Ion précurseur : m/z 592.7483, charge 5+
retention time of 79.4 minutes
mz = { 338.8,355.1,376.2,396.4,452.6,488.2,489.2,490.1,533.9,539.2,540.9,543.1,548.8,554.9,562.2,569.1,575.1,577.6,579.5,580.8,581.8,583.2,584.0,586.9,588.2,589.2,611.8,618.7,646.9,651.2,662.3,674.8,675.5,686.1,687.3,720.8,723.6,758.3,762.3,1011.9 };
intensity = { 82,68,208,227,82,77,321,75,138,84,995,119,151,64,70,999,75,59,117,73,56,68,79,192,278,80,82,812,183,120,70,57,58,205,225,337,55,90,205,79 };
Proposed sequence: [+229.1629]-VPIHDIAAVSYVRDDAAHLVVLK[+229.1629] (confident, 99%)
Modifications: a TMT 6/10/11-plex tag on the N-terminus and a TMT 6/10/11-plex tag on K23; Calculated mass: 2958.7061 Da; Explained intensity: 37%; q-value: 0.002; Protein: Cerebral cavernous malformations protein 2 homolog (Ccm2, Q8K2Y9); Residues: 134-156; Precursor neutral mass: 2958.705 Da; Order taken from the database: V1-I3, A8-A16
Peak annotations: 338.8 [b4++], 376.2 [y1], 396.4 [b5++], 452.6 [b6++], 488.2 [b7++], 489.2 [y2], 490.1 [y2 isotope], 539.2 [b3], 588.2 [y3], 651.2 [b16+++], 662.3 [y16+++], 686.1 [y17+++], 687.3 [y4], 720.8 [b18+++], 758.3 [b19+++], 762.3 [y19+++], 1011.9 [b17++]

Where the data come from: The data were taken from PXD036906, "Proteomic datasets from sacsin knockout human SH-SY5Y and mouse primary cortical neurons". This one is from Mus musculus. Cleaved with trypsin. Fragmented using CID. Fragment m/z values are accurate only to about 0.5.